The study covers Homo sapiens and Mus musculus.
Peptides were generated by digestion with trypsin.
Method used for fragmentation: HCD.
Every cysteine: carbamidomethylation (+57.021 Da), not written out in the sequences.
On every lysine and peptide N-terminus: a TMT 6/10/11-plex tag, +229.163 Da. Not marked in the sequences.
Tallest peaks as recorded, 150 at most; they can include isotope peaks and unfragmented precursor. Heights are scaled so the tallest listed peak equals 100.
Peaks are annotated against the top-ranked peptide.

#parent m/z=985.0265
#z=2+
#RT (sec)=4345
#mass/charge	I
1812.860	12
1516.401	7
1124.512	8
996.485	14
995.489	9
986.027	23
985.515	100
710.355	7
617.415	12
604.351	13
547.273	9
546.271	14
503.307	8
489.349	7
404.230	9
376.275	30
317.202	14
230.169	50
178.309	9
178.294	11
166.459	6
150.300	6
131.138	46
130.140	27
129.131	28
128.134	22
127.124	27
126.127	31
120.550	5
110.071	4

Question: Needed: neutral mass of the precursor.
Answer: From (m/z − 1.00728) × 2 we get 1968.038 Da.

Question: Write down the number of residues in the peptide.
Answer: It contains 13 residues.

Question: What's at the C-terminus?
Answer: The residue is lysine (K).

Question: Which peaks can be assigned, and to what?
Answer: 376.28 -> y1, 489.35 -> y2, 617.42 -> y3, 317.20 -> b1, 404.23 -> b2, 503.31 -> b3, 604.35 -> b4, 995.49 -> b7, 1124.51 -> b8, 230.17 -> cleaved tag, 126.13 -> reporter ion, 127.12 -> reporter ion, 128.13 -> reporter ion, 129.13 -> reporter ion, 130.14 -> reporter ion, 131.14 -> reporter ion

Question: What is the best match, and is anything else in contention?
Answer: SSVTFEDEVEQIK - 0.99